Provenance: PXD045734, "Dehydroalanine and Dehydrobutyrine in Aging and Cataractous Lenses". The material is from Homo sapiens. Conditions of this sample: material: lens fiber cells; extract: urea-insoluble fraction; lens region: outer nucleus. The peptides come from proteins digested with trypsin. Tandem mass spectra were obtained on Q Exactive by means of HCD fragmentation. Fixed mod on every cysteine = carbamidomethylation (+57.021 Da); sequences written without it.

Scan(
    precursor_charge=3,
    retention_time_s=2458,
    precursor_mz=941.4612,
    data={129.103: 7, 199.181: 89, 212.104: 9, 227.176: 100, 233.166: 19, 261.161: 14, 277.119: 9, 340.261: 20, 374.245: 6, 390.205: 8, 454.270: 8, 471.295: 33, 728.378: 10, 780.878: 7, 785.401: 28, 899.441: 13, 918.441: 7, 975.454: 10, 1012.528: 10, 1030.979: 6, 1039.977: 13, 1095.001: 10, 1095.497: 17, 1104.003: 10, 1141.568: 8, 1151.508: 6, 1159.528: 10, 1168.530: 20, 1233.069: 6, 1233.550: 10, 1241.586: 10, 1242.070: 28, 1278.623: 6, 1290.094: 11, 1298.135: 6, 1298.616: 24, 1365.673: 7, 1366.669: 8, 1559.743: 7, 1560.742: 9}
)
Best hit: IIIFEQENFQ(+0.98)GHSHELNGPCPNLK
Confidence: toss-up
Next best: IIIFEQEN(+0.98)FQGHSHELNGPCPNLK (toss-up)
Source protein: Beta-crystallin B2 (CRYBB2, P43320)
Residues: 19-42
Measured neutral mass: 2821.362 Da
Interpreted peaks for the leading candidate: y1-H2O (129.103); a2 (199.181); int. PN (212.104); b2 (227.176); int. IF-CO (233.166); int. IF (261.161); int. FE (277.119); b3 (340.261); y3 (374.245); int. IFE (390.205); y4-NH3 (454.270); y4 (471.295); y6 (728.378); y7 (785.401); y8 (899.441); y16(2+) (918.441); y17(2+) (975.454); y9 (1012.528); y18-H2O(2+) (1030.979); y18(2+) (1039.977); y19-H2O(2+) (1095.001); y19-NH3(2+) (1095.497); y19(2+) (1104.003); y10 (1141.568); y20-H2O(2+) (1159.528); y20(2+) (1168.530); y21-H2O(2+) (1233.069); y21-NH3(2+) (1233.550); y21(2+) (1242.070); y11 (1278.623); y22-NH3(2+) (1290.094); y22(2+) (1298.616); y12 (1365.673); y12+i (1366.669); y14 (1559.743); y14+i (1560.742)